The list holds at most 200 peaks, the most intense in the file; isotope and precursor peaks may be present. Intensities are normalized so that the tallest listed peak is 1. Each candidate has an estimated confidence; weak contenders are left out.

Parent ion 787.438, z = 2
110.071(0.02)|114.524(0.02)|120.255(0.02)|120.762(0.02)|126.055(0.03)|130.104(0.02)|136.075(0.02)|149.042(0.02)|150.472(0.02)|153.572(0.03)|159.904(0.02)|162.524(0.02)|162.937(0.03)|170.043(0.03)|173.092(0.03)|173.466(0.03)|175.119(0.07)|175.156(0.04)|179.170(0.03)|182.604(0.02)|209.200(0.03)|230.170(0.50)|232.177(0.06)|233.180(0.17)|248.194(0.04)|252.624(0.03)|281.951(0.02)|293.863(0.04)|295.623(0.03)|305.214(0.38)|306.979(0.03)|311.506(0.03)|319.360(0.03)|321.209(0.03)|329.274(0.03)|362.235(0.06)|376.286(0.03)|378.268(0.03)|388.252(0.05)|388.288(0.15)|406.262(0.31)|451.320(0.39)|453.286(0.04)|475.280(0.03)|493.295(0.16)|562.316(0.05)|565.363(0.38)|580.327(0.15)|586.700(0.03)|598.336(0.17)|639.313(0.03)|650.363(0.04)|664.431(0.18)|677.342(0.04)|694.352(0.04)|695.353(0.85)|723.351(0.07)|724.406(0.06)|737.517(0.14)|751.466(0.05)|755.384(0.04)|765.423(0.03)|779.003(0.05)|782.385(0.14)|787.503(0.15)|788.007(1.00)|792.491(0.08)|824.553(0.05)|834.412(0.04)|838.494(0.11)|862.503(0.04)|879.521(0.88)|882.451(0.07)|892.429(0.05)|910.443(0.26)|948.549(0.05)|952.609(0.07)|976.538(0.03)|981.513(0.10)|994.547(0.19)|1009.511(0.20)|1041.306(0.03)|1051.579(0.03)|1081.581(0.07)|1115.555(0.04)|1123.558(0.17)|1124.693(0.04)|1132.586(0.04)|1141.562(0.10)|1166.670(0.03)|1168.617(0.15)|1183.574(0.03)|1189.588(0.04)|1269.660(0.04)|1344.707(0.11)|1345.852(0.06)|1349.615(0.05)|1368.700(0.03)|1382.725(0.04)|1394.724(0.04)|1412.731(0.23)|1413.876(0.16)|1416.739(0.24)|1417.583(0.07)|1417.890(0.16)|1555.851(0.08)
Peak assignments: y1 +K[TMTpro] = 451.320, y2 +N = 565.363, y3 +V = 664.431, y4 +Q = 792.491, y5 +S = 879.521, y6 +N[Deamidated] = 994.547, y7 +S = 1081.581, y8 +S = 1168.617, b1 +[TMTpro]-T = 406.262, b2 +S = 493.295, b3 +S = 580.327, b4 +N[Deamidated] = 695.353, b5 +S = 782.385, b6 +Q = 910.443, b7 +V = 1009.511, b8 +N = 1123.558, y5-NH3 = 862.503, y6-H2O = 976.538, b2-H2O = 475.280, b3-H2O = 562.316, b4-H2O = 677.342, b6-H2O = 892.429, a1 = 378.268, a6 = 882.451, a7 = 981.513, cleaved tag = 305.214
Proposed sequence: [TMTpro]-TSSN[Deamidated]SQVNK[TMTpro], confident
Mods: a TMTpro tag on the N-terminus, deamidation on N4 and a TMTpro tag on K9
Formula: C53[13C]14H114N14[15N]4O24
Bonds covered: 8 of 8
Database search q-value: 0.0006
Source protein: Serine incorporator 3 (Serinc3, Q9QZI9)
Order not fixed by the main ion series: none

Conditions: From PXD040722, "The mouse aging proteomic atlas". Organism of origin: Mus musculus. Conditions of this sample: strain: C57BL/6J; genotype: wild type; mixed in run: ages 6, 15, 24 and 30 months. Enzymatic digestion was performed using trypsin. Instrument for these spectra: Orbitrap Fusion Lumos.